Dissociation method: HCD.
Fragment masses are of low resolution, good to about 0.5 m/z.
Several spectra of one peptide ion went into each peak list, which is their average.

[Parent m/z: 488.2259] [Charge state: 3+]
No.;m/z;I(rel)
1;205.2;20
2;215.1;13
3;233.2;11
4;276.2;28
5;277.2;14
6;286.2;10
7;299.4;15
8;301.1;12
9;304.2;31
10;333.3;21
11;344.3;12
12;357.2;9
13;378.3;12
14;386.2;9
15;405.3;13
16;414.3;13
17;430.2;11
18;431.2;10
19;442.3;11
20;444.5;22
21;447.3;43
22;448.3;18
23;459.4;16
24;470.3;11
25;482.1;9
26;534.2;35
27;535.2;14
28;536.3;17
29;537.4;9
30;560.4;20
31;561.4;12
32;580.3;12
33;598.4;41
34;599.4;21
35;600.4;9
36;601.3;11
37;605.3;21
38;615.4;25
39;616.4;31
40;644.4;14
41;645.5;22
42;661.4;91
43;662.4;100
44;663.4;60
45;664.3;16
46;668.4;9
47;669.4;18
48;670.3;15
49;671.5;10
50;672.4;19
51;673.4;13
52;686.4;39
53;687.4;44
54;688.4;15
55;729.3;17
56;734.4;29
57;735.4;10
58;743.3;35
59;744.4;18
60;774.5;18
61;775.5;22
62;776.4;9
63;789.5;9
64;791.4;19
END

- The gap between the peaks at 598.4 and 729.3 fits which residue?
  The gap equals 130.9 and corresponds to methionine (M), which has a residue mass of 131.0.

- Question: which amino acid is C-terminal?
  Arginine (R).

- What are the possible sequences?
  * KWEPGMAEEETR: 99%

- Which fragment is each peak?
  y5 at 663.4; b5 at 598.4; y4 at 534.2; y6 at 734.4; y2 at 276.2; b5 isotope at 599.4; b6 at 729.3; y5 isotope at 664.3; y4 isotope at 535.2; y3 at 405.3; b5-18 at 580.3; y6 isotope at 735.4

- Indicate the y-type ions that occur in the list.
  y2, y3, y4, y5 and y6.

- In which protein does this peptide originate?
  Phosphoadenosine 5'-phosphosulfate reductase (cysH, P17854), residues 220 to 231.

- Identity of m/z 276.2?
  The ion at m/z 276.2 is y2, corresponding to the last 2 residues (TR), charge 1+.

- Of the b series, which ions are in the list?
  b5 and b6.